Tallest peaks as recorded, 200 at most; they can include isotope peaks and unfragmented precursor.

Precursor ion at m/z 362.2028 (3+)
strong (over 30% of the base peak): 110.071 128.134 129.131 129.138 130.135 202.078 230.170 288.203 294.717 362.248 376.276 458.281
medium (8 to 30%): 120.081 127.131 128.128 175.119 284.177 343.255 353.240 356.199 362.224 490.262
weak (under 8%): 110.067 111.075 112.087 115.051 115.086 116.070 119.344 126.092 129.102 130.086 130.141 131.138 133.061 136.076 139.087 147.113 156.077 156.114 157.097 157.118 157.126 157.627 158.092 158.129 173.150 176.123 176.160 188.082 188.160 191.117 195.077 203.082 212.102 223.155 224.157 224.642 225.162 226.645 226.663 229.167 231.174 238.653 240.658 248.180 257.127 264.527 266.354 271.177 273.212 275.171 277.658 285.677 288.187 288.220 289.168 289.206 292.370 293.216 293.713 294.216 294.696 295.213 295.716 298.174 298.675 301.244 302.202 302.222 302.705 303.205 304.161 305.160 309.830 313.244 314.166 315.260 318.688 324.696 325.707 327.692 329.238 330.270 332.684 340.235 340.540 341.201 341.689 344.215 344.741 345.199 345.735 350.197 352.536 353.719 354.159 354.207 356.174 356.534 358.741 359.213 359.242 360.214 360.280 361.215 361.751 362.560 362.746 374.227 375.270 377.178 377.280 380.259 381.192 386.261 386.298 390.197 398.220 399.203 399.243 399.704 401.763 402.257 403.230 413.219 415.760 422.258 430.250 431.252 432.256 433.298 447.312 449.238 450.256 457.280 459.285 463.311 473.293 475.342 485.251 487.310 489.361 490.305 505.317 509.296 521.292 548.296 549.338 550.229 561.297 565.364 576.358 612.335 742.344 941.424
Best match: [TMT6plex]-IDHSDIR [firm]
Chemical formula: C43[13C]4H78N13[15N]O15 | Mass error: -0.9 ppm | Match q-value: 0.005 | Measured neutral mass: 1083.587 Da
Ion assignments: Imm-H at 110.071, y2+ at 288.203, b2+ at 458.281, tag ion at 230.170, reporter at 130.135, reporter at 128.134, reporter at 129.138, reporter at 129.131, reporter at 127.131, reporter at 128.128, y1+ at 175.119, y4+ at 490.262, b1+ at 343.255, prec-H2O+++ at 356.199, b3++ at 298.174, y1-NH3+ at 158.092, tag ion isotope at 231.174, y3+ at 403.230, b2+ isotope at 459.285, y2+ isotope at 289.206, b5++ at 399.203, y5-H2O++ at 305.160, y2-NH3+ at 271.177, a1+ at 315.260, b3-H2O++ at 289.168, Imm-R-NH3 at 112.087, b5-H2O++ at 390.197, reporter at 131.138, y5++ at 314.166, b5++ isotope at 399.704, reporter at 130.141, y6+ at 742.344, b4-H2O++ at 332.684, Imm-H isotope at 111.075, b4++ at 341.689, prec-H2O+++ isotope at 356.534, b3++ isotope at 298.675, y1+ isotope at 176.123

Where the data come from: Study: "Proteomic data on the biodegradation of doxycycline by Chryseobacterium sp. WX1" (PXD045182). The origin of the sample is Chryseobacterium sp. P567. Experimental condition: strain: WX1; material: cells; time: 24 h; medium: doxycycline degradation medium. The proteins underwent trypsin digestion. How were the spectra acquired? On Orbitrap Exploris 480, using HCD.